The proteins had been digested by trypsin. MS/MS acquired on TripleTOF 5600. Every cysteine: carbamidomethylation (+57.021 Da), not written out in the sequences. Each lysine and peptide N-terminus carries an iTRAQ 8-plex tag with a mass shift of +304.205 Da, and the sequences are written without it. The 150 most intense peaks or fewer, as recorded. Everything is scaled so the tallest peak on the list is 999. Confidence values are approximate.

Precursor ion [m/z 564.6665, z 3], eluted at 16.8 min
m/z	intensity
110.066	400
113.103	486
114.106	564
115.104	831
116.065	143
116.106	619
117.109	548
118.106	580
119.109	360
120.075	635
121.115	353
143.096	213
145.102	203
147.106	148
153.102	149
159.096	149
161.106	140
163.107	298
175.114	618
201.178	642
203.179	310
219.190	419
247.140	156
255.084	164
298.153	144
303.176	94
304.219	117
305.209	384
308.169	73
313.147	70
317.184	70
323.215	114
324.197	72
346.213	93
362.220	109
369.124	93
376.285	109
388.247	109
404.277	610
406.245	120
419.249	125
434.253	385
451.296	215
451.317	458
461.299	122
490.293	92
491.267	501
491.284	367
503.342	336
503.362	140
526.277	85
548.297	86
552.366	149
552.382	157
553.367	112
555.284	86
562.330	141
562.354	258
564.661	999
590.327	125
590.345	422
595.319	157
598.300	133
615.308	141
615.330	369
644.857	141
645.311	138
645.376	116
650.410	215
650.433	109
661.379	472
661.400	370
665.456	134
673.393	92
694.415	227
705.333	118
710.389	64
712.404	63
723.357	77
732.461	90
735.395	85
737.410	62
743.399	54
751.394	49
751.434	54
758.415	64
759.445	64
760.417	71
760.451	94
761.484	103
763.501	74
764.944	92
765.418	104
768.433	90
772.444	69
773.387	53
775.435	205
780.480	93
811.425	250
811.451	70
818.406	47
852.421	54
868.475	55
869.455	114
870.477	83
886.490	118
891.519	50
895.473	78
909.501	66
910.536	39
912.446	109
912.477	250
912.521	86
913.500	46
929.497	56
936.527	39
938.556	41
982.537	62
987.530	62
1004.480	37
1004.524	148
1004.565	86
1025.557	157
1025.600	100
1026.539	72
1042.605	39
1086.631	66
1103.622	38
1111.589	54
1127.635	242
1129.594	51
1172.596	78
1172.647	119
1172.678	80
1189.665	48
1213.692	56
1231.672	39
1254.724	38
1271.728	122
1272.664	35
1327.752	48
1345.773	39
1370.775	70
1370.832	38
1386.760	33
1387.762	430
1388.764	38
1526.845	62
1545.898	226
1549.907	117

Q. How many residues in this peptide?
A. 12 amino acid residues.

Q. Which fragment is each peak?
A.
564.661,prec 3+
115.104,tag reporter
116.106,tag reporter
404.277,b1
118.106,tag reporter
114.106,tag reporter
117.109,tag reporter
113.103,tag reporter
305.209,tag ion
615.330,y5
119.109,tag reporter
121.115,tag reporter
503.342,b2
912.477,y8-NH3
811.425,y7-NH3
650.410,b3
595.319,y10 2+
1025.557,y9-NH3
644.857,y11 2+
598.300,y5-NH3
376.285,a1
303.176,y2
1172.596,y10-NH3
763.501,b4
308.169,y5 2+
759.445,b11 2+
929.497,y8

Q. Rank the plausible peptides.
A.
1) VVFLTGRPQSQR, probability 99%

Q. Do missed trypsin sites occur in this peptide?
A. No missed sites.